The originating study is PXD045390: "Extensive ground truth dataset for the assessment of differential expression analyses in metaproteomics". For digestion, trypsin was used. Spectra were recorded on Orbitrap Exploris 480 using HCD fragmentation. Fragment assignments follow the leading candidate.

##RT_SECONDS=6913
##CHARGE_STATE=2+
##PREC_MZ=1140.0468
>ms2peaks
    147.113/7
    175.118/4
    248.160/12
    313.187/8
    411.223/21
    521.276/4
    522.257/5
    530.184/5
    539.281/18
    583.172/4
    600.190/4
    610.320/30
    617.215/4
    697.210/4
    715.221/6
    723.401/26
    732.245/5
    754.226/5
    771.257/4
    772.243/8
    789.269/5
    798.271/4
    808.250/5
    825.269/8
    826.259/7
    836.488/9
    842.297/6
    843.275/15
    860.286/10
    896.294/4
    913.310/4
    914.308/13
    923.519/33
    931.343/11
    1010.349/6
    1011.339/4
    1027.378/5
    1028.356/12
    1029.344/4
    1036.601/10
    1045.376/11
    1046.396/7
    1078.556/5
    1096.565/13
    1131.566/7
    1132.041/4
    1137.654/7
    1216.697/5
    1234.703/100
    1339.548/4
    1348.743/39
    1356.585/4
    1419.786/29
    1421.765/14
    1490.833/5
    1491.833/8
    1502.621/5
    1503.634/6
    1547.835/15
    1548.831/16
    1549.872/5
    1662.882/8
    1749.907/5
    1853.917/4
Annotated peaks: 147.11 y1; 248.16 y2; 411.22 y3; 539.28 y4; 610.32 y5; 723.40 y6; 836.49 y7; 923.52 y8; 1036.60 y9; 1137.65 y10; 1234.70 y11; 1348.74 y12; 1419.79 y13; 1490.83 y14; 1547.84 y15; 1662.88 y16; 1749.91 y17; 530.18 b5; 617.22 b6; 732.25 b7; 789.27 b8; 931.34 b10; 1045.38 b11; 1356.59 b14; 521.28 y4-H2O; 522.26 y4-NH3; 1216.70 y11-H2O; 600.19 b6-NH3; 715.22 b7-NH3; 771.26 b8-H2O; 772.24 b8-NH3; 842.30 b9-H2O; 843.28 b9-NH3; 914.31 b10-NH3; 1027.38 b11-H2O; 1028.36 b11-NH3; 1339.55 b14-NH3; 313.19 int(LAQ); 1491.83 y14 iso1; 1548.83 y15 iso1
Candidate: ADDNNSN(deam)GAANPTLSILAQYTK (0.98)
Mods: deamidation on N7; Formula: C95H151N27O38; Precursor error: +3.4 ppm; Share of listed intensity explained: 79%; Bond coverage: 17 of 21; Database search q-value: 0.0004; Residues whose order the peaks leave open: A1-N5